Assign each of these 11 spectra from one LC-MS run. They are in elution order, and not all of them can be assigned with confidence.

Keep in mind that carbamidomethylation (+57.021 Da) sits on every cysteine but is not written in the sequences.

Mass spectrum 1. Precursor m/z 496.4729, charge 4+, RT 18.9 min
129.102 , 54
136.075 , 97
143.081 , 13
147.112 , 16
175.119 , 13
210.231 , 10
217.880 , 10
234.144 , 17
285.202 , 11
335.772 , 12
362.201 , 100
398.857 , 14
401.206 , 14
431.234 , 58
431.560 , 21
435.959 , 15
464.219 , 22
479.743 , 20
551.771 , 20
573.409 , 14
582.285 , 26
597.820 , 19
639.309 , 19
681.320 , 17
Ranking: no confident match
Neutral mass: 1981.862 Da

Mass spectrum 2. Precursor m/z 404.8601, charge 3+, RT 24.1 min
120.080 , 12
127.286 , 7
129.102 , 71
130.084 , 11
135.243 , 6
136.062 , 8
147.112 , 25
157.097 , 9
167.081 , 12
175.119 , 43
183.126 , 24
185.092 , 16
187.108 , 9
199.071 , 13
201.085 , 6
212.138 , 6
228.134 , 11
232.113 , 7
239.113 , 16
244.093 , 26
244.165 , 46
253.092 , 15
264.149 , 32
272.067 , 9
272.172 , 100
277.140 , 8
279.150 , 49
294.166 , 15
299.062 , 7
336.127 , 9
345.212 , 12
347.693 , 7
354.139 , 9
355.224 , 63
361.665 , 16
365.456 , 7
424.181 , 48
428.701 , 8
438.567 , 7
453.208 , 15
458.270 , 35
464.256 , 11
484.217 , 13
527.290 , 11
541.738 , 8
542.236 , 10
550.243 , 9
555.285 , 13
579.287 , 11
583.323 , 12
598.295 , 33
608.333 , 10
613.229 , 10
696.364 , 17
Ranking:
1) LNECVDHTPK | 95%
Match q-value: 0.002; Neutral mass: 1211.558 Da; Residues the ladder does not order: V5-H7
Explained peaks: 129.102 = y(1)-H2O | 130.084 = y(1)-NH3 | 147.112 = y(1) | 228.134 = b(2) | 244.165 = y(2) | 345.212 = y(3) | 428.701 = y(7)²⁺ | 464.256 = y(4)-H2O | 484.217 = y(8)-H2O²⁺ | 550.243 = y(9)²⁺ | 579.287 = y(5)-H2O | 696.364 = y(6)

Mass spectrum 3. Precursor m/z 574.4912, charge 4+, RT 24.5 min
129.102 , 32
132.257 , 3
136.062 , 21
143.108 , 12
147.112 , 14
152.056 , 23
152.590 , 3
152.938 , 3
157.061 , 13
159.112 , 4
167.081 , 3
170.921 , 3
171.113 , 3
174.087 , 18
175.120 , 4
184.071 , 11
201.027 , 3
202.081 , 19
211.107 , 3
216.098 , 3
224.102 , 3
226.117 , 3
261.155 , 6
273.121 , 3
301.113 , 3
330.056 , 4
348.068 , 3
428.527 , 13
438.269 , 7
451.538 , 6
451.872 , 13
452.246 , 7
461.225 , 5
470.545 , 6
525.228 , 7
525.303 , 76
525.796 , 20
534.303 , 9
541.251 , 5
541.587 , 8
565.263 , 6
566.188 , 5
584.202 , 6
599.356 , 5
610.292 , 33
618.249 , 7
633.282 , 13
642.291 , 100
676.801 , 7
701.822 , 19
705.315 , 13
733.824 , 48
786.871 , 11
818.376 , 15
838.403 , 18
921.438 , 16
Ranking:
1) NSGSSQGLGGS[Phospho]PGSHSHTTM[Oxidation]ANK | 85%
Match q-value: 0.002; Neutral mass: 2293.936 Da; Residues the ladder does not order: N1-S2, G3-G7, L8-S11, P12-G13, S14-S16, H17-A21
Explained peaks: 129.102 = y(1)-H2O | 147.112 = y(1) | 174.087 = a(2) | 184.071 = b(2)-H2O | 202.081 = b(2) | 261.155 = y(2) | 428.527 = y(12)³⁺ | 565.263 = y(10)²⁺ | 610.292 = y(12)-CH4SO²⁺ | 618.249 = b(7) | 633.282 = y(12)-H2O²⁺ | 642.291 = y(12)²⁺ | 676.801 = y(13)-H3PO4²⁺ | 705.315 = y(14)-H3PO4²⁺ | 733.824 = y(15)-H3PO4²⁺ | 818.376 = y(7)

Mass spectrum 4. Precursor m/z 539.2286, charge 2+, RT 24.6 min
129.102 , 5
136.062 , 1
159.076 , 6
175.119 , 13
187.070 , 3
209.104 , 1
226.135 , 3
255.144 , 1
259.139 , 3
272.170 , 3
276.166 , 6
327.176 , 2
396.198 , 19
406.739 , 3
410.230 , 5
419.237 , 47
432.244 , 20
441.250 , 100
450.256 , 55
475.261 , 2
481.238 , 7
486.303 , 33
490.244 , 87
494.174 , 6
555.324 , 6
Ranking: unknown
Neutral mass: 1076.443 Da

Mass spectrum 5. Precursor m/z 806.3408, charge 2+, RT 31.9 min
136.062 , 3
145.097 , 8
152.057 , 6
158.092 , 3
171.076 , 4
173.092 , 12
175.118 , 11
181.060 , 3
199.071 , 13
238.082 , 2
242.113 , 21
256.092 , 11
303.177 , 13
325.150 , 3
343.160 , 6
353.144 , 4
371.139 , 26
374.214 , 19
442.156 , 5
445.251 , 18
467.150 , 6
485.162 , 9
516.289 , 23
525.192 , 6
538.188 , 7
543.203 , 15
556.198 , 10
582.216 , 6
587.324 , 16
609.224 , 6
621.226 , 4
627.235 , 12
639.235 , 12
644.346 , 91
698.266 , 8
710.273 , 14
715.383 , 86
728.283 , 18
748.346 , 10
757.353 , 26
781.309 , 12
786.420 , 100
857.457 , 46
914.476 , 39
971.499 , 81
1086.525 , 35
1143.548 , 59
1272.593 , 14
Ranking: no reliable match
Neutral mass: 1610.667 Da

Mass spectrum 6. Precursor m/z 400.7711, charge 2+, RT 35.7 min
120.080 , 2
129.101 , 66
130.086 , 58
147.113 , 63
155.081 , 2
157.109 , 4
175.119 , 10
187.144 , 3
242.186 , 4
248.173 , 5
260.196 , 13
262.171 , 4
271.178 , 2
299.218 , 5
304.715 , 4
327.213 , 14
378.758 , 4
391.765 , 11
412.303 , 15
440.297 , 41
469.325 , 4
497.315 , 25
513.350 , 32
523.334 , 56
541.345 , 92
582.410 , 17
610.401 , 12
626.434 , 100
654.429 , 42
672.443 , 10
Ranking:
1) RGILTLK | 50%
Neutral mass: 799.528 Da
Explained peaks: 129.101 = y(1)-H2O | 130.086 = y(1)-NH3 | 147.113 = y(1) | 242.186 = y(2)-H2O | 260.196 = y(2) | 262.171 = b(5)-H2O²⁺ | 271.178 = b(5)²⁺ | 299.218 = a(3) | 327.213 = b(3) | 391.765 = precursor-H2O²⁺ | 412.303 = a(4) | 440.297 = b(4) | 513.350 = a(5) | 523.334 = b(5)-H2O | 541.345 = b(5) | 626.434 = a(6) | 654.429 = b(6)

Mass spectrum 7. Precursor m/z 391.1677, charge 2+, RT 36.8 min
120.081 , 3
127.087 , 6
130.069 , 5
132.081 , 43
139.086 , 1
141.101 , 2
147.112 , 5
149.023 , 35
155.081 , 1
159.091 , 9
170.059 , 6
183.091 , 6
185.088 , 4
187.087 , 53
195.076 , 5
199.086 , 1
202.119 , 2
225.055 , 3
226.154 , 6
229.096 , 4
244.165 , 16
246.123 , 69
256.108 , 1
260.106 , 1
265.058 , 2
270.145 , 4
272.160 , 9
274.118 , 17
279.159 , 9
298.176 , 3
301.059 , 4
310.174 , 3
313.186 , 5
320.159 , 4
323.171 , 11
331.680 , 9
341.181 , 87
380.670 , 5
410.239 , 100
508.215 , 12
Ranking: no confident match
Neutral mass: 780.321 Da

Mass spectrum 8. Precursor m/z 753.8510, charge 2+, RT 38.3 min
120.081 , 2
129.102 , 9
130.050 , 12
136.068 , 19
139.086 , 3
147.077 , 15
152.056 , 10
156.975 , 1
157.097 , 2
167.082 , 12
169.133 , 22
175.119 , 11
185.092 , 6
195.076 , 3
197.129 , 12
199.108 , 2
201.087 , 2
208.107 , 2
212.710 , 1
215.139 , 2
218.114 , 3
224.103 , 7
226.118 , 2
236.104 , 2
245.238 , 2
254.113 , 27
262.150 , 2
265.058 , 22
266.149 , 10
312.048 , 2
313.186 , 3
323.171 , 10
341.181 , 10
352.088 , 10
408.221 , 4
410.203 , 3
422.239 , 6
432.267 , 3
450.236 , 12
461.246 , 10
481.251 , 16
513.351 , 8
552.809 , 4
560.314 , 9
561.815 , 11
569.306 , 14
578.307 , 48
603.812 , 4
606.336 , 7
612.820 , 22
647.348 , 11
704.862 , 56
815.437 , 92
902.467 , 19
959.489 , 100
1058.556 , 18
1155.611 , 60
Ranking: unknown
Neutral mass: 1505.687 Da

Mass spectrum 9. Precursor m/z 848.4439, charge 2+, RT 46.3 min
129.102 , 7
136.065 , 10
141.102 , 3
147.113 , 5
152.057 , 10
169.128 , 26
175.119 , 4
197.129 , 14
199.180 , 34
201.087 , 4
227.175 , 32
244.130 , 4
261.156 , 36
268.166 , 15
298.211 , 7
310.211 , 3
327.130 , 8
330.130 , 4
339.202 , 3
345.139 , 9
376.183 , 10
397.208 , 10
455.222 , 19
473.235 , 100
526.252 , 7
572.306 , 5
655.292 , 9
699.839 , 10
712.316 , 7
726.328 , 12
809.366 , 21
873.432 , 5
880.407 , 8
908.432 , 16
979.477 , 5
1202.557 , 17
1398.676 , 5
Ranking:
1) IIAS[Phospho]LNQQVAFGINK | 55%
Neutral mass: 1694.873 Da
Explained peaks: 129.102 = y(1)-H2O | 147.113 = y(1) | 199.180 = a(2) | 227.175 = b(2) | 244.130 = y(2)-NH3 | 261.156 = y(2) | 298.211 = b(3) | 699.839 = y(12)²⁺ | 1398.676 = y(12)

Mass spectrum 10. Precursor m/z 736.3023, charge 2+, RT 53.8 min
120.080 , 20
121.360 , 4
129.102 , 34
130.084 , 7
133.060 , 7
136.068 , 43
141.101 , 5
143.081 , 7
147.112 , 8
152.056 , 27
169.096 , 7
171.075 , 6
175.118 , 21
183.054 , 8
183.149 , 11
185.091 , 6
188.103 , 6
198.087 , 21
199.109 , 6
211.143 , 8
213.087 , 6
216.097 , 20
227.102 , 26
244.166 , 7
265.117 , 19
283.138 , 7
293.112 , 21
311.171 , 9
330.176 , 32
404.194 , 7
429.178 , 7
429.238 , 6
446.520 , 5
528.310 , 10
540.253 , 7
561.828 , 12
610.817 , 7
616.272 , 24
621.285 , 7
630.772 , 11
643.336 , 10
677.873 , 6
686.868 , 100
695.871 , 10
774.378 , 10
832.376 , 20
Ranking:
1) LPEMAFS[Phospho]PDCPK | 90%
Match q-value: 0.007; Neutral mass: 1470.590 Da; Residues the ladder does not order: L1-P2, E3-S7, P8-D9
Explained peaks: 120.080 = imm F | 129.102 = y(1)-H2O | 130.084 = y(1)-NH3 | 147.112 = y(1) | 183.149 = a(2) | 211.143 = b(2) | 244.166 = y(2) | 404.194 = y(3) | 616.272 = y(5) | 630.772 = y(11)-H3PO4²⁺

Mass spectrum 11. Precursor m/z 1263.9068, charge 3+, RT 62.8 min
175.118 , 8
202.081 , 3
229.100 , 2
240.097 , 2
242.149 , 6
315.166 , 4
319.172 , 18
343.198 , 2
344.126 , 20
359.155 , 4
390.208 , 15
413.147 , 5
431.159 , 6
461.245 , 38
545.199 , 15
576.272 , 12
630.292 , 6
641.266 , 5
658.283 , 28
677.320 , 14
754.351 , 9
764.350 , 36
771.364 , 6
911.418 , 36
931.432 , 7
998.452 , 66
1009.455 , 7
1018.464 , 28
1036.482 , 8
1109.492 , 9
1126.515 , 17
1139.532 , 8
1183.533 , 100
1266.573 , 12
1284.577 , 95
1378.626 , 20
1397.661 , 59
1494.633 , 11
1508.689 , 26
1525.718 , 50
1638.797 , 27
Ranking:
1) STST[Phospho]PNVHMVSTTAPMDSNLIQLTGQSFSTDAAGSR | 45%
2) STS[Phospho]TPNVHMVSTTAPMDSNLIQLTGQSFSTDAAGSR | 20%
3) S[Phospho]TSTPNVHMVSTTAPMDSNLIQLTGQSFSTDAAGSR | 10%
4) ST[Phospho]STPNVHMVSTTAPMDSNLIQLTGQSFSTDAAGSR | 10%
Neutral mass: 3788.699 Da
Explained peaks, taking the likeliest candidate: 175.118 = y(1) | 202.081 = internal SN | 229.100 = internal PM | 242.149 = internal IQ | 315.166 = internal SNL | 319.172 = y(3) | 343.198 = internal QLT | 344.126 = internal PMD | 359.155 = b(4)-H3PO4 | 390.208 = y(4) | 431.159 = internal PMDS | 461.245 = y(5) | 545.199 = internal PMDSN | 576.272 = y(6) | 658.283 = internal PMDSNL | 677.320 = y(7) | 754.351 = y(15)-H2O²⁺ | 764.350 = y(8) | 911.418 = y(9) | 998.452 = y(10) | 1036.482 = b(10)-H3PO4 | 1109.492 = y(11)-NH3 | 1126.515 = y(11) | 1139.532 = y(22)-H2O²⁺ | 1183.533 = y(12) | 1266.573 = y(13)-H2O | 1284.577 = y(13) | 1397.661 = y(14) | 1494.633 = b(14) | 1508.689 = y(15)-NH3 | 1525.718 = y(15) | 1638.797 = y(16)

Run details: The sample material stems from Homo sapiens. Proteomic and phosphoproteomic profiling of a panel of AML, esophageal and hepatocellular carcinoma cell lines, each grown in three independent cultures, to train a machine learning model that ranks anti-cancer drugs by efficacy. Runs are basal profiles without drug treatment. Sample conditions: material: cancer cell line. The proteins had been digested by trypsin. Acquisition was done on Q Exactive Plus.